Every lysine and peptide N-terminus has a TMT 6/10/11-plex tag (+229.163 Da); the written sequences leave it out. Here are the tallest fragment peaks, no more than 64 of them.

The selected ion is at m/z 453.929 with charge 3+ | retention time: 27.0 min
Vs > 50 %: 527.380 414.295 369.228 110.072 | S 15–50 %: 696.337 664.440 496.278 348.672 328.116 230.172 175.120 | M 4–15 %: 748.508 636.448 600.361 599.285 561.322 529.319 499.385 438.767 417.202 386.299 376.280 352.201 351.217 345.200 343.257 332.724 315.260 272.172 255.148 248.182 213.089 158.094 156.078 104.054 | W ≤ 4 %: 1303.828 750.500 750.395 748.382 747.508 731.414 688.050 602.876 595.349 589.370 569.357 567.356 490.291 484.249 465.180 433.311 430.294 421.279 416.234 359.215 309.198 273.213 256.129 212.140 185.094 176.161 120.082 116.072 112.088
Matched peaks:
175.120  y(1) +R
272.172  y(2) +P
369.228  y(3) +P
599.285  y(5) +DD
696.337  y(6) +P
348.672  y(6)^2
417.202  y(7)^2 +H
343.257  b(1) +L
414.295  b(2) +A
527.380  b(3) +I
664.440  b(4) +H
332.724  b(4)^2
438.767  b(6)^2 +PD
496.278  b(7)^2 +D
158.094  y(1)-NH3
255.148  y(2)-NH3
351.217  y(3)-H2O
352.201  y(3)-NH3
315.260  a(1)
386.299  a(2)
499.385  a(3)
636.448  a(4)
185.094  int(PD-CO)
213.089  int(PD)
328.116  int(PDD)
465.180  int(HPDD)
110.072  Imm-H
112.088  Imm-R-NH3
230.172  cleaved tag
Peptide: LAIHPDDPPR, secure, 99%
Formula: C58[13C]4H99N16[15N]O17 | Explained intensity: 80% | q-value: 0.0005 | Measured neutral mass: 1358.765 Da

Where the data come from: Proteins were proteolysed with trypsin. Dissociation method: HCD.